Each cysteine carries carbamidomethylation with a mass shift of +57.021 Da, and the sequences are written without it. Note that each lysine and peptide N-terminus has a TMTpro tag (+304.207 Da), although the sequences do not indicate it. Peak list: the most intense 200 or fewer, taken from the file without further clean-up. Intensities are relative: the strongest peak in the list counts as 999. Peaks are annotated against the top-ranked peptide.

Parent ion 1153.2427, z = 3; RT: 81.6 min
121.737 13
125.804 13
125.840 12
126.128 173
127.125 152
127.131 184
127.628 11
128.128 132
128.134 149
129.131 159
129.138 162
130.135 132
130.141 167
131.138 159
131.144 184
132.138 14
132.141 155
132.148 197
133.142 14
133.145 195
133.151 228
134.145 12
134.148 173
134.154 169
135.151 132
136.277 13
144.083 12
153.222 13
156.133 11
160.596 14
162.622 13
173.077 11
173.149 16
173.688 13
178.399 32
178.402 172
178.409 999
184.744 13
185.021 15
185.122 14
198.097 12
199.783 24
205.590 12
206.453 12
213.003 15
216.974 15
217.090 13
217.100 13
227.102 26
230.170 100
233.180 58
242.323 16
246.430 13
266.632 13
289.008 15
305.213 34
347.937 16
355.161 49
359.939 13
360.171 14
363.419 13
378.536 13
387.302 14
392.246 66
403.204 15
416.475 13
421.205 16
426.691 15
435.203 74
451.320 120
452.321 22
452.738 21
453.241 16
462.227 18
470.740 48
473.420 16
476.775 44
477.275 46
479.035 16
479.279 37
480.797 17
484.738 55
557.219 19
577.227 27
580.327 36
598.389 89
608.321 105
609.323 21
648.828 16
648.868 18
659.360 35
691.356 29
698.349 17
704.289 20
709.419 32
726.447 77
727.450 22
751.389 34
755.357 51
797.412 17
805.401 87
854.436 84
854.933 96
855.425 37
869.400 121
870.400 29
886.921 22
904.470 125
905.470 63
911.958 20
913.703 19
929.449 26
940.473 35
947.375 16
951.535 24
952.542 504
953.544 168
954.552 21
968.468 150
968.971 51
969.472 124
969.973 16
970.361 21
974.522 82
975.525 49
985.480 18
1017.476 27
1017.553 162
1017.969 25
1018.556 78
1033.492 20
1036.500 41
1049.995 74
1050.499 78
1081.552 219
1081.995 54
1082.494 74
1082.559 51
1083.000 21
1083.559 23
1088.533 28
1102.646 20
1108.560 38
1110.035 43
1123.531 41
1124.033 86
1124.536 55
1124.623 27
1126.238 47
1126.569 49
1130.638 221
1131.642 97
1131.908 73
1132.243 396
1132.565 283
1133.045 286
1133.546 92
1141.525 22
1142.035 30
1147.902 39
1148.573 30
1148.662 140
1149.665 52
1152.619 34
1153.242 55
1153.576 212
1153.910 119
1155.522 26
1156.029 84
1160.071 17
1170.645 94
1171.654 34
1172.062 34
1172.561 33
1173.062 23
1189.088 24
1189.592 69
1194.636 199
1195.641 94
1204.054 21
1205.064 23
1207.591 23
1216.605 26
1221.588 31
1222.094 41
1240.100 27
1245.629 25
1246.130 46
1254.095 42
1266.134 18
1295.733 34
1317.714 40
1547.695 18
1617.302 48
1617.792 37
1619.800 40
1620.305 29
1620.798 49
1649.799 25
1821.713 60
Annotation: no assignments
Candidate: none found
Neutral mass: 3456.706 Da

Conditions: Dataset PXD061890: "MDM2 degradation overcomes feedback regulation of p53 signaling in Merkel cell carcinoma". Taxon: Homo sapiens. The digesting enzyme was trypsin. Acquisition: HCD on Orbitrap Fusion Lumos.